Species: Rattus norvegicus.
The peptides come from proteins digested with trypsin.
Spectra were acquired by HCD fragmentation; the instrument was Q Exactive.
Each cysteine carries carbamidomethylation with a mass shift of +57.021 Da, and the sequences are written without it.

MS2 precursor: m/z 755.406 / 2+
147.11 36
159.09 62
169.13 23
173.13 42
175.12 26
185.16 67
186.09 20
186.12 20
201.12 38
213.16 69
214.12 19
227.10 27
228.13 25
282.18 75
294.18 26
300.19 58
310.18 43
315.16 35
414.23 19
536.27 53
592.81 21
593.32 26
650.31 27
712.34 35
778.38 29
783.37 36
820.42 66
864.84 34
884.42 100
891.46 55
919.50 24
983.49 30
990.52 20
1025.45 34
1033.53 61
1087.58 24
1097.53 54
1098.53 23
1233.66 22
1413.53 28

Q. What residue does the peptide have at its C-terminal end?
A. Lysine (K).

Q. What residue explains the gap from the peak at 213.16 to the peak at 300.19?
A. gap=87.03; residue=serine (S); residue mass=87.03

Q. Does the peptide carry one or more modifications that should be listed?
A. Yes, report oxidation on M11 and oxidation on M12.

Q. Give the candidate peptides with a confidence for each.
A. VLSINVTASAM[Oxidation]M[Oxidation]IK
Probability: 99%

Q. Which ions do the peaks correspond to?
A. y1 = 147.11, a2 = 185.16, b2 = 213.16, b3-H2O = 282.18, b3 = 300.19, internal SIN = 315.16, internal SINV = 414.23, y6 = 712.34, y7 = 783.37, y8-CH4SO = 820.42, y8 = 884.42, y9 = 983.49, y10-CH4SO = 1033.53, y10 = 1097.53, y12-CH4SO = 1233.66

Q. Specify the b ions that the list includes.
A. b2 and b3.

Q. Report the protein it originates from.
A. Dehydrogenase/reductase SDR family member 4 (Dhrs4, Q8VID1), residues 138 to 151.

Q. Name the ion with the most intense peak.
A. The signal at m/z 884.42 corresponds to y8, namely the last 8 residues (TASAMMIK), charge 1+.